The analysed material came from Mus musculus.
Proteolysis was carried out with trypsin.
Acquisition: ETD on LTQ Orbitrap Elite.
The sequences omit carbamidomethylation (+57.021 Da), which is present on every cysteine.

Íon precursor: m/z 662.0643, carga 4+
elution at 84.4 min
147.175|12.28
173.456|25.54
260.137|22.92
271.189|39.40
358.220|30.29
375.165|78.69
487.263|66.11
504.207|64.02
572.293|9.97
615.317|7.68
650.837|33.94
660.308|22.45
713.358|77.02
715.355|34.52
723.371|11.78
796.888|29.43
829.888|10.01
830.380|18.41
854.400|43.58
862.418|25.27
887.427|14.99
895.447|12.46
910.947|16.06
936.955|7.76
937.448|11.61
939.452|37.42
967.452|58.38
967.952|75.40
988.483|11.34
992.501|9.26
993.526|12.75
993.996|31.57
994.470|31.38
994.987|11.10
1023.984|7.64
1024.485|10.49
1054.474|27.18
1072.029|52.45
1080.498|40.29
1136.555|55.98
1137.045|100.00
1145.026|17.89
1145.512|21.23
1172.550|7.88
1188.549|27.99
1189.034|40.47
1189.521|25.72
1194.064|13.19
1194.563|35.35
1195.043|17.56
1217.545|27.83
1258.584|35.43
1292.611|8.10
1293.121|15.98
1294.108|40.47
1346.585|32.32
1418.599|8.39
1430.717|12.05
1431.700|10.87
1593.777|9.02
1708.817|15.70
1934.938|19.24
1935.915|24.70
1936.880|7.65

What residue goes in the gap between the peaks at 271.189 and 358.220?
The step is 87.031; serine (S) has residue mass 87.032 and matches it.

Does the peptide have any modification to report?
No modifications to list.

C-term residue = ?
K, that is, lysine.

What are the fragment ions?
260.137: z2; 271.189: c2; 358.220: c3; 375.165: z3; 487.263: c4; 504.207: z4; 615.317: z10^2+; 650.837: z11^2+; 660.308: z5; 713.358: c6; 715.355: z12^2+; 796.888: z13^2+; 829.888: c14^2+; 854.400: z14^2+; 887.427: z7; 936.955: c16^2+; 939.452: c8; 967.452: z16^2+; 967.952: z16^2+ iso1; 988.483: z8; 1054.474: c9; 1072.029: c18^2+; 1080.498: z18^2+; 1136.555: c19^2+; 1145.026: z19^2+; 1188.549: z20^2+; 1194.064: c20^2+; 1194.563: c20^2+ iso1; 1217.545: c10; 1258.584: c21^2+; 1346.585: c11; 1430.717: z12+H; 1593.777: z13+H

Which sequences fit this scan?
- RPSEEPEPDYEAIQTLNREDEK: 0.99